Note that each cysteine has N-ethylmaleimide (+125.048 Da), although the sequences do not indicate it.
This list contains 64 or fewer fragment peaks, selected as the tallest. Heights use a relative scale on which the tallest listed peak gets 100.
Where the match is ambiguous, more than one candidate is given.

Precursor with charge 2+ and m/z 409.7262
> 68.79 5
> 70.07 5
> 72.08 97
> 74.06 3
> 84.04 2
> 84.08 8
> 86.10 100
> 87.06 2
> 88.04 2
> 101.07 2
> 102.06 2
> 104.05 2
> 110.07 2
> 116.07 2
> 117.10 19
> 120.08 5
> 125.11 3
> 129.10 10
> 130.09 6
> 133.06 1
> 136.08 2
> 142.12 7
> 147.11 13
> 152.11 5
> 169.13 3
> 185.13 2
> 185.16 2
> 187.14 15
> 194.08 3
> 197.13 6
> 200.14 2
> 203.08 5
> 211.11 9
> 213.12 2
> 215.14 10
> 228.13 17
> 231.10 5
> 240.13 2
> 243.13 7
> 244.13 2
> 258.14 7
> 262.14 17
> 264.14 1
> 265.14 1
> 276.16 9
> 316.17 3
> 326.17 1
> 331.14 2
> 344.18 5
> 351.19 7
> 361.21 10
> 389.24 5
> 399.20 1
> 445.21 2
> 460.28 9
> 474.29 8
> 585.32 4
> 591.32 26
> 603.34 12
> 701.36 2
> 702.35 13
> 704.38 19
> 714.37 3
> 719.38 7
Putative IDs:
1) VQMALEK (prob. 0.99)
Molecular formula: C35H63N9O11S | Share of listed intensity explained: 68%
Matched peaks: 72.08 imm V; 84.04 imm E-H2O; 84.08 imm K-NH3; 86.10 imm L/I; 101.07 imm Q; 102.06 imm E; 104.05 imm M; 129.10 y(1)-H2O; 130.09 y(1)-NH3; 147.11 y(1); 185.13 internal AL; 200.14 a(2); 203.08 internal MA; 211.11 b(2)-NH3; 215.14 internal LE-CO; 228.13 b(2); 243.13 internal LE; 258.14 y(2)-H2O; 276.16 y(2); 316.17 internal MAL; 331.14 internal QMA; 351.19 y(6)-H2O(2+); 389.24 y(3); 445.21 internal MALE; 460.28 y(4); 591.32 y(5); 701.36 y(6)-H2O; 702.35 y(6)-NH3; 719.38 y(6)

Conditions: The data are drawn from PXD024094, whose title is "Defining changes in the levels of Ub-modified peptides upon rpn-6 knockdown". The sample under study is from Caenorhabditis elegans. The sample: material: whole worms; genotype: wild type; time: day 5 of adulthood; extract: diGly (K-ε-GG) peptide enrichment; treatment: vector RNAi (control). The digestion used trypsin. The measurements used Q Exactive HF as the mass spectrometer and HCD for fragmentation.